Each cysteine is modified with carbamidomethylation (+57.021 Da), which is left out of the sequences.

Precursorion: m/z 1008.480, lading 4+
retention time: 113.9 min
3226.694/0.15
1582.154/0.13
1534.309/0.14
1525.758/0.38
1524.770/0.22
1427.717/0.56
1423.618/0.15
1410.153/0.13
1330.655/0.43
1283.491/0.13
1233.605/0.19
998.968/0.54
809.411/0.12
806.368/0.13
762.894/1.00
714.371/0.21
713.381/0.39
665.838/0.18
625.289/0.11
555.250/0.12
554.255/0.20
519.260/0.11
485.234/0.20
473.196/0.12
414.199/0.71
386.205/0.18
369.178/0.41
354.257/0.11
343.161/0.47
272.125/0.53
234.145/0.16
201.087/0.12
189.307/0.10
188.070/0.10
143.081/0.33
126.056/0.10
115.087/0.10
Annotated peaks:
m/z 713.381: y6+
m/z 1233.605: y10+
m/z 1330.655: y11+ +P
m/z 665.838: y11++
m/z 1427.717: y12+ +P
m/z 714.371: y12++
m/z 1524.770: y13+ +P
m/z 762.894: y13++
m/z 143.081: b2+ +AA
m/z 272.125: b3+ +E
m/z 343.161: b4+ +A
m/z 414.199: b5+ +A
m/z 485.234: b6+ +A
m/z 806.368: b9+ +SAY
m/z 554.255: b7-H2O+
m/z 625.289: b8-H2O+
m/z 115.087: a2+
m/z 386.205: a5+
m/z 201.087: internal AE
ID: AAEAAASAYYNPGNPHNVYMPTSQPPPPPYYPPEDKK picked at isotope +1
Confidence in the match: favoured, 80%
Measured neutral mass: 4029.891 Da (M+1 peak)

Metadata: Derived from Homo sapiens. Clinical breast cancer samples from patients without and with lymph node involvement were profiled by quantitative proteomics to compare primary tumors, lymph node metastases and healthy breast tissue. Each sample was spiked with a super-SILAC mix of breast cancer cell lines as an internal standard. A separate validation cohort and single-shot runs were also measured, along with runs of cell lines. The sample: strain: MCF7; material: cell line. The proteins had been digested by trypsin. The data were collected using HCD fragmentation.